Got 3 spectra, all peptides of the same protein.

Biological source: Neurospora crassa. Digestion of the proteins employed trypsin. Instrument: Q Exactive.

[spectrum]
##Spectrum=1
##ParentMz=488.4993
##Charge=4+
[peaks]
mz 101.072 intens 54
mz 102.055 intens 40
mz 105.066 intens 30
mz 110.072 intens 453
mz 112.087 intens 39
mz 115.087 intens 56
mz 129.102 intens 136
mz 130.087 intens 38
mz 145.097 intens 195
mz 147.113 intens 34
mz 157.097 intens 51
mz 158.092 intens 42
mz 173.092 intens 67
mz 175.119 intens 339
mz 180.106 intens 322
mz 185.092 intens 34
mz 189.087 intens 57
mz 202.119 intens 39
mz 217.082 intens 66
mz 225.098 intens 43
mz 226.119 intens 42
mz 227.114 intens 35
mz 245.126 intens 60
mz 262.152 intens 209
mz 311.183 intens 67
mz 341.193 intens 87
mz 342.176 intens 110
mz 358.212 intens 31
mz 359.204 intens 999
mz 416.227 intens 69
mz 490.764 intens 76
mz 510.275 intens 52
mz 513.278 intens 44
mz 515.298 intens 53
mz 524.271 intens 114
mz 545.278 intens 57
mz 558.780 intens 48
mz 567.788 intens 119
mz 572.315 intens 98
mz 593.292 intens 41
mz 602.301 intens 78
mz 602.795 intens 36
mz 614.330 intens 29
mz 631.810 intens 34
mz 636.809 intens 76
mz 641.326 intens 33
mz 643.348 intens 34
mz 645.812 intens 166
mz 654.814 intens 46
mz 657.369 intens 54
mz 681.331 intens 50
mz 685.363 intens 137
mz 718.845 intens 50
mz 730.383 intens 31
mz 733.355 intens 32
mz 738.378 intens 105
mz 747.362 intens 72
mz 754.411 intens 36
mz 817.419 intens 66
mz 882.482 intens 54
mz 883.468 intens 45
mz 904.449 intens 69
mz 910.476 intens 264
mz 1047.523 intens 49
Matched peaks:
101.072 → imm(Q)
110.072 → imm(H)
112.087 → imm(R-NH3)
129.102 → int(GV-CO)
145.097 → a2
157.097 → int(GV)
158.092 → y1-NH3
173.092 → b2
175.119 → y1
180.106 → y3(2+)
185.092 → int(PS)
225.098 → int(HS)
226.119 → int(PQ)
245.126 → y2-NH3
262.152 → y2
341.193 → y3-H2O
342.176 → y3-NH3
359.204 → y3
416.227 → b4
513.278 → b5
515.298 → y5
524.271 → b10(2+)
558.780 → b11-H2O(2+)
567.788 → b11(2+)
572.315 → y6
602.301 → b12-H2O(2+)
602.795 → b12-NH3(2+)
614.330 → b6
643.348 → y7
645.812 → b13-H2O(2+)
654.814 → b13(2+)
657.369 → a7
681.331 → b14-H2O(2+)
685.363 → b7
718.845 → b15(2+)
730.383 → y8
747.362 → b16(2+)
817.419 → y9
882.482 → a9
904.449 → y10
910.476 → b9
1047.523 → b10
Possible peptides:
1. TASRPTAPQHSSSAGGVPSR - very high

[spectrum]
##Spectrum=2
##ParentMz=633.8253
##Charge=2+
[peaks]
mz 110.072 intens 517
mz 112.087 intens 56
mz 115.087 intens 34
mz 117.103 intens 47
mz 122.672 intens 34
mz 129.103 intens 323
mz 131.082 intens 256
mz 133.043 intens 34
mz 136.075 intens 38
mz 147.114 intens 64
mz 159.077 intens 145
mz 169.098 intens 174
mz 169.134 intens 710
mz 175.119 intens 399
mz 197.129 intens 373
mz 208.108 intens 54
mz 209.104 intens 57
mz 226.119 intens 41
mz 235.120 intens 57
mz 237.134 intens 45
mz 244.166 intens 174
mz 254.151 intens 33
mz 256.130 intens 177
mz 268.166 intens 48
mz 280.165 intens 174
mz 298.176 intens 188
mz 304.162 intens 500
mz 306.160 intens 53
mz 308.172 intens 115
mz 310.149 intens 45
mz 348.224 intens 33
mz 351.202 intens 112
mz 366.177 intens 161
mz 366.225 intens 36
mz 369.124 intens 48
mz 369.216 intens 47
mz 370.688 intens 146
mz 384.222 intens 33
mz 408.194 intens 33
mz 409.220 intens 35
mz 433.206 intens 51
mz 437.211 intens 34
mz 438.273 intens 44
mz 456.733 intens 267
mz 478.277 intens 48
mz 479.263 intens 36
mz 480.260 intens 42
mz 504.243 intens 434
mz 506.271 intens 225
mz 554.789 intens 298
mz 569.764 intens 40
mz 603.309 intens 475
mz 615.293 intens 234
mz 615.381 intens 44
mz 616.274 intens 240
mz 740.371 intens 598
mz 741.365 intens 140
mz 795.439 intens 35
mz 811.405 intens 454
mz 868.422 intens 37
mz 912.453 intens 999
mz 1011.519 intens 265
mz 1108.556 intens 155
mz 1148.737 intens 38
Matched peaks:
110.072 → imm(H)
112.087 → imm(R-NH3)
131.082 → a2
159.077 → b2
169.098 → int(AP)
169.134 → int(PV-CO)
175.119 → y1
197.129 → int(PV)
209.104 → int(AH)
237.134 → int(HV)
256.130 → b3
268.166 → int(APV)
280.165 → int(PVT-H2O)
298.176 → int(PVT)
304.162 → y2
308.172 → int(AHV)
310.149 → int(TAH)
369.216 → int(APVT)
370.688 → y6(2+)
409.220 → int(VTAH)
433.206 → y3
456.733 → y8(2+)
504.243 → y4
506.271 → y9(2+)
554.789 → y10(2+)
603.309 → y5
740.371 → y6
811.405 → y7
912.453 → y8
1011.519 → y9
Possible peptides:
1. SAPVTAHVAEER - very high

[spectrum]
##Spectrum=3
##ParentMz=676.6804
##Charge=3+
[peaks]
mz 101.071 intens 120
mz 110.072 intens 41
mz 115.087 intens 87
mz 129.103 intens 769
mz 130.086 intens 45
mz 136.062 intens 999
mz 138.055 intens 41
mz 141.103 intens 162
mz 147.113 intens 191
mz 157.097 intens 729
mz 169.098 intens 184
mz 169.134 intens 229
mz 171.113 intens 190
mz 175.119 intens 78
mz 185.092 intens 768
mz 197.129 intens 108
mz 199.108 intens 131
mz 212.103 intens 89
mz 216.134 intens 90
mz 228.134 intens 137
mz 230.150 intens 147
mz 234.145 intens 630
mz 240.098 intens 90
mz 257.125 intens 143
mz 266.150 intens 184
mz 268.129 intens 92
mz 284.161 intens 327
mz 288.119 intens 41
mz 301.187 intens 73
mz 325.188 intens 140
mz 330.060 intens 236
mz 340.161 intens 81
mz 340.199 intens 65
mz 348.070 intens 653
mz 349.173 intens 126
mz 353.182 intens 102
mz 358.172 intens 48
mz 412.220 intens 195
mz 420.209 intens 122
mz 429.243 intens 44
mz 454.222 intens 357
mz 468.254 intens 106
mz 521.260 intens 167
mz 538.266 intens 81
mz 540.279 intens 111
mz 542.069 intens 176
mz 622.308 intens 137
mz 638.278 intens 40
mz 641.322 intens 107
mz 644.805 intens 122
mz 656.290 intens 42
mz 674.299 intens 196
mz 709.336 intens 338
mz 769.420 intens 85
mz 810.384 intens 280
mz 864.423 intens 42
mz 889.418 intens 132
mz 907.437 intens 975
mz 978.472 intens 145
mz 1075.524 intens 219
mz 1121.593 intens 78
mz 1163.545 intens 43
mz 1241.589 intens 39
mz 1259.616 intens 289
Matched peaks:
101.071 → imm(Q)
129.103 → y1-H2O
130.086 → y1-NH3
141.103 → int(PA-CO)
147.113 → y1
157.097 → a2
169.098 → int(PA)
169.134 → int(PV-CO)
171.113 → int(PT-CO)
185.092 → b2
197.129 → int(PV)
199.108 → int(PT)
216.134 → y2-H2O
228.134 → int(VQ)
230.150 → int(TK)
234.145 → y2
257.125 → int(QQ)
266.150 → b3-H2O
284.161 → b3
288.119 → int(TAD)
325.188 → int(PVQ)
340.161 → int(QQT-H2O)
349.173 → y3
353.182 → int(PSPA)
358.172 → int(QQT)
412.220 → b4
420.209 → y4
454.222 → y9(2+)
468.254 → b9-H2O(2+)
521.260 → y5
538.266 → y11(2+)
540.279 → b5
622.308 → y6
641.322 → b6
709.336 → y7
769.420 → b7
810.384 → y8
864.423 → y17-NH3(2+)
889.418 → y9-H2O
907.437 → y9
978.472 → y10
1075.524 → y11
1121.593 → b11
1241.589 → y13-H2O
1259.616 → y13
Possible peptides:
1. SPVQQTKPSPAPTSTTADSK - very high

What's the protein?
LsmAD domain-containing protein (NCU05400, Q1K8R9).

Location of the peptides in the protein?
SAPVTAHVAEER (279-290), SPVQQTKPSPAPTSTTADSK (370-389), TASRPTAPQHSSSAGGVPSR (558-577).

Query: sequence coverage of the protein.
Sequence coverage is 5% (52 of 1037 residues).